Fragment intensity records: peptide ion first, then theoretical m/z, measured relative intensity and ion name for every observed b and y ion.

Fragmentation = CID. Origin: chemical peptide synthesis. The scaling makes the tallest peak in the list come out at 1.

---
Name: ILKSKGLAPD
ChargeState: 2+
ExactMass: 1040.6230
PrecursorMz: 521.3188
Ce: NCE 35
peaks:
  227.175: 0.09  # b2
  231.098: 0.60  # y2
  300.671: 0.01  # y6(2+)
  302.135: 0.11  # y3
  344.187: 0.02  # y7(2+)
  355.270: 0.02  # b3
  370.755: 0.01  # b7(2+)
  406.274: 0.06  # b8(2+)
  408.235: 0.70  # y8(2+)
  415.219: 0.04  # y4
  442.302: 0.07  # b4
  454.800: 0.30  # b9(2+)
  464.777: 0.19  # y9(2+)
  472.240: 0.04  # y5
  570.397: 0.06  # b5
  600.335: 0.13  # y6
  627.419: 0.03  # b6
  687.367: 0.38  # y7
  740.503: 0.15  # b7
  811.540: 1.00  # b8
  815.462: 0.59  # y8
  928.546: 0.03  # y9

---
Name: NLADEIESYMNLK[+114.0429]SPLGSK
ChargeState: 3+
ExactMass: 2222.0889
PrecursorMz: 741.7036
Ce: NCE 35
peaks:
  228.134: 0.10  # b2
  291.166: 0.02  # y3
  299.171: 0.08  # b3
  414.198: 0.02  # b4
  415.740: 0.03  # y7(2+)
  472.282: 0.03  # y8(2+)
  501.303: 0.06  # y5
  529.304: 0.05  # y9(2+)
  543.241: 0.04  # b5
  588.335: 0.20  # y6
  594.824: 0.05  # y10(2+)
  656.325: 0.06  # b6
  676.356: 0.06  # y11(2+)
  719.872: 0.15  # y12(2+)
  784.393: 0.29  # y13(2+)
  785.368: 0.06  # b7
  818.388: 0.01  # b13(2+)
  830.473: 0.06  # y7
  840.935: 0.15  # y14(2+)
  861.904: 0.02  # b14(2+)
  872.400: 0.02  # b8
  905.456: 0.21  # y15(2+)
  943.557: 0.02  # y8
  962.970: 0.95  # y16(2+)
  998.488: 1.00  # y17(2+)
  1055.030: 0.02  # y18(2+)
  1057.600: 0.03  # y9
  1166.503: 0.02  # b10
  1188.641: 0.01  # y10

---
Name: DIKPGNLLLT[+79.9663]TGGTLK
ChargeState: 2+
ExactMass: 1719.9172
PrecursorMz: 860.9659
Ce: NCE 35
peaks:
  357.213: 0.05  # b3
  361.245: 0.06  # y3
  418.266: 0.01  # y4
  454.266: 0.03  # b4
  475.287: 0.07  # y5
  511.287: 0.06  # b5
  548.804: 0.02  # y10(2+)
  573.302: 0.01  # b10(2+)
  576.335: 0.12  # y6
  623.826: 0.01  # b11(2+)
  625.330: 0.02  # b6
  634.336: 0.03  # y12(2+)
  652.336: 0.02  # b12(2+)
  680.847: 0.06  # b13(2+)
  682.863: 0.17  # y13(2+)
  731.371: 0.17  # b14(2+)
  738.414: 0.17  # b7
  746.910: 0.28  # y14(2+)
  757.349: 0.11  # y7
  787.913: 0.07  # b15(2+)
  803.452: 1.00  # y15(2+)
  964.583: 0.09  # b9
  983.517: 0.08  # y9
  1096.601: 0.06  # y10
  1145.597: 0.01  # b10
  1210.644: 0.02  # y11
  1246.644: 0.07  # b11
  1267.666: 0.22  # y12
  1303.666: 0.03  # b12
  1360.687: 0.04  # b13
  1364.719: 0.58  # y13
  1461.735: 0.03  # b14

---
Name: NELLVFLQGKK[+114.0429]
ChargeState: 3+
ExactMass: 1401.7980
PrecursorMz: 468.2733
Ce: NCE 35
peaks:
  244.093: 0.21  # b2
  261.156: 0.05  # y1
  287.669: 0.08  # y4(2+)
  344.211: 0.16  # y5(2+)
  357.177: 0.25  # b3
  389.251: 0.05  # y2
  417.745: 0.26  # y6(2+)
  446.272: 0.32  # y3
  523.821: 0.37  # y8(2+)
  569.329: 0.12  # b5
  571.832: 0.03  # b10(2+)
  574.331: 0.22  # y4
  580.364: 1.00  # y9(2+)
  644.885: 0.24  # y10(2+)
  687.415: 0.09  # y5
  716.398: 0.20  # b6
  829.482: 0.02  # b7
  834.483: 0.05  # y6
  933.552: 0.02  # y7
  1046.636: 0.02  # y8

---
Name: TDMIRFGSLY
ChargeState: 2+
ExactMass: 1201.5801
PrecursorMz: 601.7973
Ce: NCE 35
peaks:
  182.081: 0.15  # y1
  217.082: 0.14  # b2
  295.165: 0.19  # y2
  348.122: 0.28  # b3
  371.698: 0.20  # y6(2+)
  382.197: 0.06  # y3
  382.692: 0.02  # b6(2+)
  439.219: 0.07  # y4
  454.718: 0.10  # b8(2+)
  461.206: 0.18  # b4
  493.760: 0.40  # y8(2+)
  511.260: 0.55  # b9(2+)
  551.273: 0.03  # y9(2+)
  586.287: 0.40  # y5
  617.308: 0.69  # b5
  742.388: 0.92  # y6
  764.376: 0.24  # b6
  821.397: 0.26  # b7
  855.472: 0.46  # y7
  908.429: 0.58  # b8
  986.513: 0.49  # y8
  1021.514: 1.00  # b9
  1101.540: 0.01  # y9

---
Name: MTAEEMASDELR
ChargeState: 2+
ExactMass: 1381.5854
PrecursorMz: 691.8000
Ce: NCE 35
peaks:
  233.095: 0.08  # b2
  288.203: 0.16  # y2
  304.133: 0.03  # b3
  345.674: 0.01  # y6(2+)
  411.195: 0.02  # y7(2+)
  417.246: 0.32  # y3
  433.175: 0.17  # b4
  475.716: 0.04  # y8(2+)
  532.273: 0.38  # y4
  540.237: 0.02  # y9(2+)
  562.218: 0.31  # b5
  575.756: 0.17  # y10(2+)
  619.305: 1.00  # y5
  626.280: 0.09  # y11(2+)
  764.295: 0.29  # b7
  821.382: 0.83  # y7
  851.327: 0.15  # b8
  950.425: 0.53  # y8
  966.354: 0.07  # b9
  1079.467: 0.24  # y9
  1095.397: 0.08  # b10
  1150.505: 0.40  # y10
  1208.481: 0.10  # b11
  1251.552: 0.05  # y11

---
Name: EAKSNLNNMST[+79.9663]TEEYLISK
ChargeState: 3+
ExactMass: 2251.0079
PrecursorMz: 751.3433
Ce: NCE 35
peaks:
  230.660: 0.02  # y4(2+)
  234.145: 0.80  # y2
  265.632: 0.02  # b5(2+)
  312.192: 0.08  # y5(2+)
  322.174: 0.02  # b6(2+)
  329.182: 0.08  # b3
  347.229: 0.62  # y3
  376.713: 0.01  # y6(2+)
  379.196: 0.04  # b7(2+)
  416.214: 0.07  # b4
  436.217: 0.25  # b8(2+)
  441.234: 0.04  # y7(2+)
  460.313: 0.56  # y4
  501.737: 0.17  # b9(2+)
  530.257: 0.14  # b5
  545.253: 0.18  # b10(2+)
  582.265: 0.19  # y9(2+)
  623.376: 1.00  # y5
  625.781: 0.92  # y10(2+)
  635.760: 0.26  # b11(2+)
  643.341: 0.48  # b6
  686.284: 0.19  # b12(2+)
  691.301: 0.44  # y11(2+)
  757.384: 0.15  # b7
  805.344: 0.44  # y13(2+)
  815.327: 0.19  # b14(2+)
  861.886: 0.13  # y14(2+)
  871.427: 0.41  # b8
  881.461: 0.40  # y7
  896.858: 0.27  # b15(2+)
  918.908: 0.10  # y15(2+)
  953.400: 0.89  # b16(2+)
  962.424: 0.24  # y16(2+)
  982.509: 0.12  # y8
  1002.467: 0.64  # b9
  1009.942: 0.62  # b17(2+)
  1026.471: 0.31  # y17(2+)
  1053.458: 0.13  # b18(2+)
  1061.990: 0.05  # y18(2+)
  1089.499: 0.07  # b10
  1163.523: 0.22  # y9
  1250.555: 0.56  # y10
  1381.596: 0.04  # y11
  1495.639: 0.05  # y12
  1500.604: 0.03  # b13